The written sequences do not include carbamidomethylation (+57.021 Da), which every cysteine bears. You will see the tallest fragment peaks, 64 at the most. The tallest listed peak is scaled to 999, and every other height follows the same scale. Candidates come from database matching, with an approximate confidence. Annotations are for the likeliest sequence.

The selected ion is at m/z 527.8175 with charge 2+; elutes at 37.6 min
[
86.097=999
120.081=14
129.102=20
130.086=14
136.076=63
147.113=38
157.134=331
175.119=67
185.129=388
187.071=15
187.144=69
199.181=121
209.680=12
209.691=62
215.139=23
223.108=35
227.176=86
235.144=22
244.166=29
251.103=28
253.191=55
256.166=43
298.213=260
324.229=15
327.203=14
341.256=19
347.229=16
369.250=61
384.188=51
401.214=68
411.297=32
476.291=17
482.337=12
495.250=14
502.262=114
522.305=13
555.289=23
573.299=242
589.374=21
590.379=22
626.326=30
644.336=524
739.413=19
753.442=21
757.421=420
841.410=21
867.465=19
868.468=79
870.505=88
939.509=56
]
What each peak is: 86.097 -> imm(L/I), 644.336 -> y6, 757.421 -> y7, 185.129 -> b2, 157.134 -> a2, 298.213 -> b3, 573.299 -> y5, 199.181 -> int LI-CO, 502.262 -> y4, 870.505 -> y8, 227.176 -> int LI, 401.214 -> y3, 175.119 -> y1, 369.250 -> int ILAA, 384.188 -> y3-NH3, 256.166 -> int LAA, 411.297 -> b4, 626.326 -> y6-H2O, 555.289 -> y5-H2O, 739.413 -> y7-H2O, 482.337 -> b5
Plausible peptides:
1. ALILAATPER [99%]
Modified residues: none | Molecular formula: C47H83N13O14 | Mass error: +2.1 ppm | Intensity explained: 82% | Cleavages seen: 7 of 9 | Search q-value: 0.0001 | From protein: Slr0731 protein (slr0731, P72675) | Location: 308-317 | Taxon: Synechocystis sp. | Neutral mass: 1053.620 Da | Order not shown by the fragments: A1-L2, P8-E9

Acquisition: The sample comes from Synechocystis sp. PCC 6803 substr. GT-I. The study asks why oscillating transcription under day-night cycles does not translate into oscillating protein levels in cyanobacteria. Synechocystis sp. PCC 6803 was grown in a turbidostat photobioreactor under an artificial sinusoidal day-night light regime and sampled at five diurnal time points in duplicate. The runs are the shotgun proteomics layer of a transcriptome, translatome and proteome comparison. Conditions of this sample: strain: PCC 6803 substrain GT-I; material: cells; medium: BG-11; setting: turbidostat photobioreactor, artificial day-night light regime, 7% CO2. Digestion enzyme: trypsin. Instrument: Q Exactive HF, HCD.